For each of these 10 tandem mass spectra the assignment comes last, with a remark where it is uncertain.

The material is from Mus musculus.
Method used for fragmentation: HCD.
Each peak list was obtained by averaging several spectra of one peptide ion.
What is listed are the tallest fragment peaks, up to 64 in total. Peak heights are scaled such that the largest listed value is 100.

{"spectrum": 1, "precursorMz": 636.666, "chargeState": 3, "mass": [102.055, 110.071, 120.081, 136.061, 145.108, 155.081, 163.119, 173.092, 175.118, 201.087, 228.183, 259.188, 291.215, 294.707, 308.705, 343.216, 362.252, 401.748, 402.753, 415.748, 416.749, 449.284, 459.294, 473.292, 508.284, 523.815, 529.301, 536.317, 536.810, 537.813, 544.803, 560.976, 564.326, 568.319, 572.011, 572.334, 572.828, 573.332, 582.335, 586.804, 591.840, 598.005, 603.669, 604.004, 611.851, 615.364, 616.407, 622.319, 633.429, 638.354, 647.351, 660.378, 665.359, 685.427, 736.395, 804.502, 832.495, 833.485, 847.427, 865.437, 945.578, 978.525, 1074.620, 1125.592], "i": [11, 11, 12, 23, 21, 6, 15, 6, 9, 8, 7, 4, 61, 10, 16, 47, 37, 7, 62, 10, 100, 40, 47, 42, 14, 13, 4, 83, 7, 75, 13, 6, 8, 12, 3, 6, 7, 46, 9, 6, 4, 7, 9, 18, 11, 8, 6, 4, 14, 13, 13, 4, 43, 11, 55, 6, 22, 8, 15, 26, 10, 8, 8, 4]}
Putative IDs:
1. [iTRAQ4plex]-K[iTRAQ4plex]QAS[Phospho]FLEAESSAK[iTRAQ4plex]: very high
Fragment ions: 102.055 immonium E | 120.081 immonium F | 145.108 intact tag | 173.092 internal-EA-CO | 201.087 internal-EA | 291.215 y1 | 308.705 b3++ | 343.216 b4-H3PO4++ | 362.252 y2 | 416.749 b5-H3PO4++ | 449.284 y3 | 473.292 b6-H3PO4++ | 536.317 y4 | 537.813 b7-H3PO4++ | 573.332 b8-H3PO4++ | 586.804 b7++ | 604.004 precursor-H3PO4+++ | 616.407 b3 | 622.319 b8++ | 647.351 y5-H2O | 665.359 y5 | 685.427 b4-H3PO4 | 736.395 y6 | 832.495 b5-H3PO4 | 833.485 b5-H3PO4 M+1 | 847.427 y7-H2O | 865.437 y7 | 945.578 b6-H3PO4 | 978.525 y8 | 1074.620 b7-H3PO4 | 1125.592 y9

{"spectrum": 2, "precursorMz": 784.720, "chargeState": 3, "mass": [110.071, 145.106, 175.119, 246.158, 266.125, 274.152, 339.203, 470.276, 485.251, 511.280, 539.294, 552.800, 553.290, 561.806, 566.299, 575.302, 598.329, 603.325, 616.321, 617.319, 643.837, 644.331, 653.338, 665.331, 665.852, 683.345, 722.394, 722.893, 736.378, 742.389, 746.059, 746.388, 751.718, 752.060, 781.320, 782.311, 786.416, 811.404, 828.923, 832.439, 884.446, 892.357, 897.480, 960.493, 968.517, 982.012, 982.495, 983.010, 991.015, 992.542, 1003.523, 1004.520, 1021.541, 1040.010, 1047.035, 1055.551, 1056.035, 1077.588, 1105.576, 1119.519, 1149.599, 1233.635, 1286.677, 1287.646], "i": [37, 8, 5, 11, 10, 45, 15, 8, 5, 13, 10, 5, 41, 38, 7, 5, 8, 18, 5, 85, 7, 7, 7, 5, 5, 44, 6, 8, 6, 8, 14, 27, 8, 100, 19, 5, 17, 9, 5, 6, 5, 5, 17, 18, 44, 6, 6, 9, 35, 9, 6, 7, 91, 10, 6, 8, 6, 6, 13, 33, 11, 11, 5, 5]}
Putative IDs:
1. [iTRAQ4plex]-EPVQGEIAHQPLQPTGPS[Phospho]SR: low
2. [iTRAQ4plex]-EPVQGEIAHQPLQPTGPSS[Phospho]R: low
3. [iTRAQ4plex]-EPVQGEIAHQPLQPT[Phospho]GPSSR: very low
Fragment ions under the best match: 110.071 immonium H | 145.106 intact tag | 175.119 y1 | 246.158 a1 | 266.125 internal-HQ | 274.152 b1 | 339.203 internal-QPL | 470.276 b3 | 485.251 y5-H3PO4 | 511.280 y10-H3PO4++ | 553.290 b9++ | 575.302 y11-H3PO4++ | 598.329 b4 | 617.319 b10++ | 643.837 y12-H3PO4++ | 644.331 y12-H3PO4++ M+1 | 665.852 b11++ | 683.345 y7-H3PO4 | 722.394 b12++ | 722.893 b12++ M+1 | 752.060 precursor-H3PO4+++ | 781.320 y7 | 782.311 y7 M+1 | 786.416 b13++ | 811.404 y8-H3PO4 | 828.923 y16-H3PO4++ | 892.357 y8-NH3 | 897.480 b7 | 968.517 b8 | 991.015 y19-H3PO4++ | 1021.541 y10-H3PO4 | 1040.010 y19++ | 1077.588 a9 | 1105.576 b9 | 1119.519 y10 | 1149.599 y11-H3PO4 | 1233.635 b10 | 1286.677 y12-H3PO4

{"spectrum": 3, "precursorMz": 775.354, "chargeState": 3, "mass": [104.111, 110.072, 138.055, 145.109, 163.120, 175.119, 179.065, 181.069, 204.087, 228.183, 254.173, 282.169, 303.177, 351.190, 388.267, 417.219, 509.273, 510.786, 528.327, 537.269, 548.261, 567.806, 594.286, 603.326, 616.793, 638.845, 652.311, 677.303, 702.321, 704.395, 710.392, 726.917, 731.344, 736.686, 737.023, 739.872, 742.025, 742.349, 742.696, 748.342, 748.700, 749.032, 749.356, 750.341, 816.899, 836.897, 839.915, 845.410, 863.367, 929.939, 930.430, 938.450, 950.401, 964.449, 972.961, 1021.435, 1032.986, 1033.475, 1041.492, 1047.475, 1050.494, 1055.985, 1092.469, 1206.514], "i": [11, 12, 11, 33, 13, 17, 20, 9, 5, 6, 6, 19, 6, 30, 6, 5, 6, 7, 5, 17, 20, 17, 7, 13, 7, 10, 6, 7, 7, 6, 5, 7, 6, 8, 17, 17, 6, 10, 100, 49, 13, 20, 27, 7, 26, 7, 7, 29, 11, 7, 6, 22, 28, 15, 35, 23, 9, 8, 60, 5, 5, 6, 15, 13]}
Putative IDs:
1. [iTRAQ4plex]-HS[Phospho]WGPGK[iTRAQ4plex]NAASDAEMNQR: very high
Fragment ions: 110.072 immonium H | 145.109 intact tag | 175.119 y1 | 254.173 a1 | 282.169 b1 | 303.177 y2 | 351.190 b2-H3PO4 | 417.219 y3 | 510.786 b7-H3PO4++ | 537.269 b3-H3PO4 | 548.261 y4 | 567.806 b8-H3PO4++ | 594.286 b4-H3PO4 | 603.326 b9-H3PO4++ | 616.793 b8++ | 638.845 b10-H3PO4++ | 652.311 b9++ | 677.303 y5 | 731.344 b11++ | 742.696 precursor-H3PO4+++ | 748.342 y6 | 749.356 y6 M+1 | 816.899 y14++ | 836.897 y15-NH3++ | 839.915 b14-H3PO4++ | 845.410 y15++ | 863.367 y7 | 929.939 y16-NH3++ | 930.430 y16-NH3++ M+1 | 938.450 y16++ | 950.401 y8 | 972.961 y17-H3PO4++ | 1021.435 y9 | 1092.469 y10 | 1206.514 y11

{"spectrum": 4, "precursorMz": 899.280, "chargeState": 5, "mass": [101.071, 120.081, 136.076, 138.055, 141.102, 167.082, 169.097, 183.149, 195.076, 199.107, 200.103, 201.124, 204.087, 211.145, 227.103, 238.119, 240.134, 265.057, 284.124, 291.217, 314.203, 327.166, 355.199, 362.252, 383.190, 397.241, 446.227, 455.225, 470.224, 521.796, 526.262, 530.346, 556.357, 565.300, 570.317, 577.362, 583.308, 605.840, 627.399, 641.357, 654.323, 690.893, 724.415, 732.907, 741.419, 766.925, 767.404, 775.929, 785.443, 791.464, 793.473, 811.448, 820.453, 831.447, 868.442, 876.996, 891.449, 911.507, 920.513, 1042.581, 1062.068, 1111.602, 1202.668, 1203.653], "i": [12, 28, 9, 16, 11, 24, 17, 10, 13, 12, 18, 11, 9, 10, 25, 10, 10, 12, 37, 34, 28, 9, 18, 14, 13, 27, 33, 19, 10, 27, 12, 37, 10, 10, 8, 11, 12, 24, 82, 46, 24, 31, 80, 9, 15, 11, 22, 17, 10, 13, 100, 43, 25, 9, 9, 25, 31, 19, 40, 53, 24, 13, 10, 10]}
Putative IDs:
1. [iTRAQ4plex]-YRLPPGVDPAAVTSALSPEGVLSIQATPASAQAQLPS[Phospho]PPAAK[iTRAQ4plex]: high
Fragment ions: 101.071 immonium Q | 136.076 immonium Y | 141.102 internal-PA-CO | 169.097 internal-PA | 183.149 internal-LP-CO | 199.107 internal-TP | 200.103 internal-QA | 201.124 internal-VT | 211.145 internal-LP | 227.103 internal-PE | 240.134 internal-PAA | 265.057 internal-PS[Phospho] | 284.124 internal-DPA | 291.217 y1 | 314.203 y5++ | 327.166 internal-PASA | 362.252 y2 | 383.190 internal-VDPA | 397.241 y7-H3PO4++ | 446.227 y7++ | 455.225 internal-PASAQ | 521.796 b8++ | 526.262 internal-PASAQA | 530.346 y4 | 570.317 b9++ | 577.362 b3 | 583.308 internal-PEGVLS | 605.840 b10++ | 627.399 y5 | 641.357 b11++ | 690.893 b12++ | 732.907 b13-NH3++ | 741.419 b13++ | 775.929 b14-H2O++ | 793.473 y7-H3PO4 | 820.453 b15++ | 876.996 b16++ | 891.449 y7 | 911.507 b17-H2O++ | 920.513 b17++ | 1042.581 b8 | 1062.068 b20++ | 1111.602 b21++ | 1202.668 b23-H2O++

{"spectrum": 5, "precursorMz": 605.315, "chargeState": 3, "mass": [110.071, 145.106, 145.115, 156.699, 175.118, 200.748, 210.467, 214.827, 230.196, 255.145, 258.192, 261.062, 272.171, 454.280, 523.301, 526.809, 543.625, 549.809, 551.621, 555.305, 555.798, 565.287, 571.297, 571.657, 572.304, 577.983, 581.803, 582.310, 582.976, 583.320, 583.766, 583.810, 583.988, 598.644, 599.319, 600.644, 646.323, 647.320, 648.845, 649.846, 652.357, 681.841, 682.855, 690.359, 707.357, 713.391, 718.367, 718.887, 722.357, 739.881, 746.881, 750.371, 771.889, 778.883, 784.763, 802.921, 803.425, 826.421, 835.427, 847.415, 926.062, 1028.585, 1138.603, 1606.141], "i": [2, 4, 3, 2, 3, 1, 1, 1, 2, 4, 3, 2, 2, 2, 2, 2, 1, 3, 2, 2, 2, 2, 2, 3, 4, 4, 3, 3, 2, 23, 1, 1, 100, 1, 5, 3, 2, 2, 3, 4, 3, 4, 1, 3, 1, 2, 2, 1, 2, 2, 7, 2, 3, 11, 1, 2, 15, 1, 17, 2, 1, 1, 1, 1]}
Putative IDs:
1. [iTRAQ4plex]-LGHAEQK[iTRAQ4plex]DEM[Oxidation]VPR: high
Fragment ions: 110.071 immonium H | 145.106 intact tag | 175.118 y1 | 230.196 a1 | 255.145 y2-NH3 | 258.192 b1 | 272.171 y2 | 454.280 y4-CH4SO | 526.809 b7++ | 549.809 y8-CH4SO++ | 581.803 y8++ | 582.310 y8++ M+1 | 583.320 y5-CH4SO | 583.988 precursor-CH4SO+++ | 599.319 precursor-H2O+++ | 646.323 y9++ | 647.320 y5 | 648.845 b9++ | 649.846 y10-CH4SO++ | 652.357 b5 | 681.841 y10++ | 718.367 y11-CH4SO++ | 722.357 b10++ | 746.881 y12-CH4SO++ | 750.371 y11++ | 771.889 b11++ | 778.883 y12++

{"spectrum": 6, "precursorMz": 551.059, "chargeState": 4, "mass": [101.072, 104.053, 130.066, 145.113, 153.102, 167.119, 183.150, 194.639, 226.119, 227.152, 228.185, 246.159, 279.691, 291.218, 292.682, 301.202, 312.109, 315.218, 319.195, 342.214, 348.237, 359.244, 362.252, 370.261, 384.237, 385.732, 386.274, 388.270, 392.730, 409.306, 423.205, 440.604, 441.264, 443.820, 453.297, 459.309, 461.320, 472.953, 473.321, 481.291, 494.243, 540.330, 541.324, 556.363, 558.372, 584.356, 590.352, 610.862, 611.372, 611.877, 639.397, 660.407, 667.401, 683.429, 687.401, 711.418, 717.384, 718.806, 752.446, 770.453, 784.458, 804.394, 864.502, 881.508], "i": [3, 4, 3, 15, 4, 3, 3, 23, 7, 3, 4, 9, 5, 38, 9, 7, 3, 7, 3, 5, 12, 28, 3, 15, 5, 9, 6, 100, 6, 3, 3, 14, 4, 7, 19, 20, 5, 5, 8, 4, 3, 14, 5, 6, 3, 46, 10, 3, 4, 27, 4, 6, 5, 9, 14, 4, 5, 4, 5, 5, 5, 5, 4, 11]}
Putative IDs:
1. [iTRAQ4plex]-TLPQVSPK[iTRAQ4plex]T[Phospho]PPPMAPK[iTRAQ4plex]: high
Fragment ions: 101.072 immonium Q | 104.053 immonium M | 145.113 intact tag | 194.639 y2++ | 226.119 internal-PQ | 246.159 b1 | 291.218 y1 | 359.244 b2 | 370.261 y2-H2O | 388.270 y2 | 392.730 y6++ | 423.205 internal-PPPM | 441.264 y7++ | 459.309 y3 | 494.243 internal-PPPMA | 556.363 a4 | 584.356 b4 | 590.352 y4 | 611.877 b9-H3PO4++ | 660.407 b10-H3PO4++ | 667.401 y10-H3PO4++ | 683.429 b5 | 687.401 y5 | 752.446 b6-H2O | 770.453 b6 | 784.458 y6 | 881.508 y7

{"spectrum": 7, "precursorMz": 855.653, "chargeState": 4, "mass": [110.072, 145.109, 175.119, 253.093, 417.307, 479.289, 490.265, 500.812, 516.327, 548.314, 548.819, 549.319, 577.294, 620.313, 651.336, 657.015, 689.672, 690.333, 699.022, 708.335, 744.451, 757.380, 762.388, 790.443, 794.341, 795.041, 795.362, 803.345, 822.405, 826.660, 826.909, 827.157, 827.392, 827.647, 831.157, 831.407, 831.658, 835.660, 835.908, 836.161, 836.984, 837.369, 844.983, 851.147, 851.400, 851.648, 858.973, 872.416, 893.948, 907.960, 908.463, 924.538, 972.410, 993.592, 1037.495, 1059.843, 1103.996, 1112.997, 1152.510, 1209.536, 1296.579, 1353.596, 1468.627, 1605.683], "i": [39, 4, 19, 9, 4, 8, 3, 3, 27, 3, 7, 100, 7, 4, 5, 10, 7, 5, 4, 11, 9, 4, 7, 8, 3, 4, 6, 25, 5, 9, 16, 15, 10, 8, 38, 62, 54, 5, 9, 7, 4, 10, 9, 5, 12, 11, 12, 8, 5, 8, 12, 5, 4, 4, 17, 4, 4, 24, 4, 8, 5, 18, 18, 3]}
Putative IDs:
1. [iTRAQ4plex]-K[iTRAQ4plex]TPEGRAS[Phospho]PALGSGHHDGSGDSLEMSSLDR: very high
Fragment ions: 110.072 immonium H | 145.109 intact tag | 175.119 y1 | 253.093 internal-HD | 417.307 b1 | 479.289 b6++ | 490.265 y4 | 549.319 b8-H3PO4++ | 577.294 y5 | 651.336 b16+++ | 689.672 b17+++ | 708.335 y6 | 744.451 b4 | 790.443 b14-H3PO4++ | 794.341 y15-H2O++ | 795.041 b21+++ | 803.345 y15++ | 831.157 precursor-H3PO4++++ | 831.407 precursor-H3PO4++++ M+1 | 831.658 precursor-H3PO4++++ M+2 | 837.369 y7 | 851.147 precursor-H2O++++ | 851.400 precursor-NH3++++ | 851.648 precursor-NH3++++ M+1 | 858.973 b15-H3PO4++ | 907.960 b15++ | 908.463 b15++ M+1 | 972.410 y19++ | 1037.495 y9 | 1103.996 y22-H2O++ | 1112.997 y22++ | 1152.510 y10 | 1209.536 y11 | 1296.579 y12 | 1353.596 y13 | 1468.627 y14 | 1605.683 y15

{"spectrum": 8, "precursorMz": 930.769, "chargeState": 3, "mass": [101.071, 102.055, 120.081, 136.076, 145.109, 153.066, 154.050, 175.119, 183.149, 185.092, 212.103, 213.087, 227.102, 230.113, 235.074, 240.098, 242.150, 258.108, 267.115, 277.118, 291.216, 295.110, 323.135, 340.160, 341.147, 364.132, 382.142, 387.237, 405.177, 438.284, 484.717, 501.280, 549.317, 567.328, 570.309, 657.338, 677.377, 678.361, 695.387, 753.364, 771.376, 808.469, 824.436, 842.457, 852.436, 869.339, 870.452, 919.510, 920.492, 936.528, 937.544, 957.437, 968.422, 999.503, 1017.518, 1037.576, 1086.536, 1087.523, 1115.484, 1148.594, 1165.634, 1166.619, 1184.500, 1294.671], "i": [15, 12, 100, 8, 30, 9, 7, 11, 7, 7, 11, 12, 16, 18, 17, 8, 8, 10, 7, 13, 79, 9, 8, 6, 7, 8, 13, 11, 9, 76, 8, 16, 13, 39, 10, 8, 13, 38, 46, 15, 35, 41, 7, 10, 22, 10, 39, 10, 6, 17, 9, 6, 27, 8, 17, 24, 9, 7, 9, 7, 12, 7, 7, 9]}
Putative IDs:
1. [iTRAQ4plex]-IEGGS[Phospho]SNVFSM[Oxidation]FEQTQIQEFK[iTRAQ4plex]: low
2. [iTRAQ4plex]-IEGGSS[Phospho]NVFSM[Oxidation]FEQTQIQEFK[iTRAQ4plex]: low
Fragment ions under the best match: 101.071 immonium Q | 102.055 immonium E | 120.081 immonium F | 145.109 intact tag | 212.103 internal-QT-H2O | 230.113 internal-QT | 235.074 internal-SM[Oxidation] | 240.098 internal-EQ-H2O | 242.150 internal-QI | 258.108 internal-EQ | 267.115 internal-M[Oxidation]F-CO | 277.118 internal-FE | 291.216 y1 | 295.110 internal-M[Oxidation]F | 364.132 internal-FSM[Oxidation]-H2O | 382.142 internal-FSM[Oxidation] | 387.237 b2 | 405.177 internal-FEQ | 438.284 y2 | 501.280 b4 | 549.317 y3-H2O | 567.328 y3 | 657.338 b6-H3PO4 | 677.377 y4-H2O | 678.361 y4-NH3 | 695.387 y4 | 771.376 b7-H3PO4 | 808.469 y5 | 870.452 b8-H3PO4 | 919.510 y6-NH3 | 936.528 y6 | 937.544 y6 M+1 | 968.422 b8 | 1017.518 b9-H3PO4 | 1037.576 y7 | 1115.484 b9 | 1165.634 y8 | 1166.619 y8 M+1 | 1294.671 y9

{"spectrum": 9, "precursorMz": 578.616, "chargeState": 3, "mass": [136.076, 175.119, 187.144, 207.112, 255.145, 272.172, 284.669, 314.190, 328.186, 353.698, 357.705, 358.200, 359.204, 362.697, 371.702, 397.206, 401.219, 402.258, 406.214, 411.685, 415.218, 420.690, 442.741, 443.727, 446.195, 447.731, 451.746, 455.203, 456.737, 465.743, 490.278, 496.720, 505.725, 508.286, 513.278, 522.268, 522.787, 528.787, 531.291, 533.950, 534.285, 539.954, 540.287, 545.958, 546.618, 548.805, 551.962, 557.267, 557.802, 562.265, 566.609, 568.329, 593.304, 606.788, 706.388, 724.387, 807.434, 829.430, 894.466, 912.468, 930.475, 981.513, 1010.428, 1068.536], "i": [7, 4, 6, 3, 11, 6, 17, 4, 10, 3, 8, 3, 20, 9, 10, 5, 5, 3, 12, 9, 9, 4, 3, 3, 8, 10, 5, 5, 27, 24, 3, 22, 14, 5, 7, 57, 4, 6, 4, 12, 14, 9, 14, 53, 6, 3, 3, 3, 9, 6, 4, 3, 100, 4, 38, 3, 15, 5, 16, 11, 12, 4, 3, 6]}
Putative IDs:
1. [iTRAQ4plex]-RTPS[Phospho]SSSTLAYSPR: high
Fragment ions: 136.076 immonium Y | 175.119 y1 | 255.145 y2-NH3 | 272.172 y2 | 284.669 b4-H3PO4++ | 328.186 b5-H3PO4++ | 353.698 y6++ | 359.204 y3 | 371.702 b6-H3PO4++ | 402.258 b2 | 411.685 b6-H2O++ | 415.218 b7-H3PO4++ | 420.690 b6++ | 447.731 y8++ | 455.203 b7-H2O++ | 465.743 b8-H3PO4++ | 505.725 b8-H2O++ | 522.268 y4 | 545.958 precursor-H3PO4+++ | 557.802 b10-H3PO4++ | 562.265 b9-H2O++ | 568.329 b4-H3PO4 | 593.304 y5 | 606.788 b10++ | 706.388 y6 | 807.434 y7 | 829.430 b7-H3PO4 | 894.466 y8 | 930.475 b8-H3PO4 | 981.513 y9 | 1010.428 b8-H2O | 1068.536 y10

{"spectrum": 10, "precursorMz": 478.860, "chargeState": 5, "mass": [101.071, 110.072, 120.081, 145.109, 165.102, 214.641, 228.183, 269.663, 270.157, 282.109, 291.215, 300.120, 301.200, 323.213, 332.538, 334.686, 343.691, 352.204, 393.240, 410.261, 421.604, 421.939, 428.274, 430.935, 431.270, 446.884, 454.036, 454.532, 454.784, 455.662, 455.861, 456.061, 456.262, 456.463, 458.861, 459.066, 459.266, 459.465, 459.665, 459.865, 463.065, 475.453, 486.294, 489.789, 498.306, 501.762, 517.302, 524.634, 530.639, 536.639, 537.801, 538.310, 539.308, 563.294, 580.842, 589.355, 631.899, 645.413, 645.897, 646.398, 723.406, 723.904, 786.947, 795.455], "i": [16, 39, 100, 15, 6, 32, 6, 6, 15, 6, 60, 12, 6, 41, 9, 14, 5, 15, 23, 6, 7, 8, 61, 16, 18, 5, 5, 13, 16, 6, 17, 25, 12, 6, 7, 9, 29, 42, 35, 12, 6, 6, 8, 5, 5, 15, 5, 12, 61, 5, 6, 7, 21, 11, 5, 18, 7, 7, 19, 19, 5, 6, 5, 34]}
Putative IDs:
1. [iTRAQ4plex]-LK[iTRAQ4plex]DGHRIS[Phospho]LPSDFQHK[iTRAQ4plex]: very high
Fragment ions: 101.071 immonium Q | 110.072 immonium H | 120.081 immonium F | 145.109 intact tag | 214.641 y2++ | 270.157 y3-NH3++ | 282.109 internal-PSD-H2O | 291.215 y1 | 300.120 internal-PSD | 323.213 b3++ | 332.538 b6+++ | 343.691 y4-NH3++ | 352.204 y4++ | 410.261 y2-H2O | 428.274 y2 | 459.266 precursor-H3PO4^5 | 459.465 precursor-H3PO4^5 M+1 | 459.665 precursor-H3PO4^5 M+2 | 459.865 precursor-H3PO4^5 M+3 | 475.453 precursor-NH3^5 | 489.789 b6-NH3++ | 498.306 b6++ | 501.762 y7++ | 539.308 y3-NH3 | 563.294 b12+++ | 589.355 b8-H3PO4++ | 645.413 b3 | 645.897 b9-H3PO4++ | 646.398 b9-H3PO4++ M+1 | 795.455 b12-H3PO4++